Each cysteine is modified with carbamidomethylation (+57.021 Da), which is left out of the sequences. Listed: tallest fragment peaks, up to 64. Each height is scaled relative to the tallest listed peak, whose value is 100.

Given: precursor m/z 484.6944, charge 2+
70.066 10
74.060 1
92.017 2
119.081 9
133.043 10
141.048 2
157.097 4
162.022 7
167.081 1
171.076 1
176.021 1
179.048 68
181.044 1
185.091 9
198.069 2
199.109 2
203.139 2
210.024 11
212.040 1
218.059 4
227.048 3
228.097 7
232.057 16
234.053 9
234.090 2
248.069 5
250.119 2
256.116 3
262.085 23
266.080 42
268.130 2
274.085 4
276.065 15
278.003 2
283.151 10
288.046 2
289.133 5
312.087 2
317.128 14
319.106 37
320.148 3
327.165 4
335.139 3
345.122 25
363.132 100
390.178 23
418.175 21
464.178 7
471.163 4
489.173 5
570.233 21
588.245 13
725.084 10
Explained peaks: 179.048 y(1) +C; 266.080 y(2) +S; 363.132 y(3) +P; 464.178 y(4) +T; 262.085 b(2) +TC; 319.106 b(3) +G; 418.175 b(4) +V; 248.069 y(2)-H2O; 345.122 y(3)-H2O; 588.245 b(6)-H2O; 74.060 a(1); 234.090 a(2); 390.178 a(4); 157.097 int. GV; 167.081 int. PS-H2O; 185.091 int. PS; 199.109 int. TP; 218.059 int. CG; 317.128 int. CGV; 70.066 imm. P; 133.043 imm. C(cam)
Top hit: TCGVSTPSC
Probability correct: 0.99
Chemical formula: C36H61N11O16S2
Share of listed intensity explained: 71%
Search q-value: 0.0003

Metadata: Peptides were produced with trypsin as the protease. Instrument of acquisition: Q Exactive.